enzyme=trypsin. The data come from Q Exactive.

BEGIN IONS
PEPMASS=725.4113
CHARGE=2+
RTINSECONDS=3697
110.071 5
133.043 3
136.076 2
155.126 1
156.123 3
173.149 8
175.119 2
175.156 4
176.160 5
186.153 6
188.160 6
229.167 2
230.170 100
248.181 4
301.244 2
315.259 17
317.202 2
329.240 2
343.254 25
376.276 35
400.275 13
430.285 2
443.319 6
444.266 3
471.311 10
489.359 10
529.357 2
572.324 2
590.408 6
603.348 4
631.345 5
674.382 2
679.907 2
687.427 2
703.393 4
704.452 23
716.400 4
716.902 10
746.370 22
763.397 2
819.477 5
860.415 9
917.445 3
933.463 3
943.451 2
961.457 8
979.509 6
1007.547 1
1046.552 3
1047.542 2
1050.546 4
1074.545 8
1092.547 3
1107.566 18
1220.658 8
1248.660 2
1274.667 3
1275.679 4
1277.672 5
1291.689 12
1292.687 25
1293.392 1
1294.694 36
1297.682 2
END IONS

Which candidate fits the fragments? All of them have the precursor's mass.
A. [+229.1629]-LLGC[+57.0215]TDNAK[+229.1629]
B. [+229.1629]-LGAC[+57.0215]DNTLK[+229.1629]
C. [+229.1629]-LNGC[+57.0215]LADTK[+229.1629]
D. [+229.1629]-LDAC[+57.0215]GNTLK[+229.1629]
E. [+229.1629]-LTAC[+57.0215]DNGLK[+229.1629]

(B)
Matched b and y ions: 4 for A, 16 for B, 4 for C, 10 for D and 6 for E.

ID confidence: 0.99
Labelled peaks: 133.043 immonium C(cam) | 230.170 whole tag | 315.259 a1 | 343.254 b1 | 376.276 y1 | 400.275 b2 | 443.319 a3 | 471.311 b3 | 489.359 y2 | 590.408 y3 | 603.348 a4 | 631.345 b4 | 687.427 y4-17 | 704.452 y4 | 716.400 prec-18^2+ | 716.902 prec-17^2+ | 746.370 b5 | 819.477 y5 | 860.415 b6 | 933.463 a7 | 943.451 b7-18 | 961.457 b7 | 979.509 y6 | 1046.552 a8 | 1050.546 y7 | 1074.545 b8 | 1107.566 y8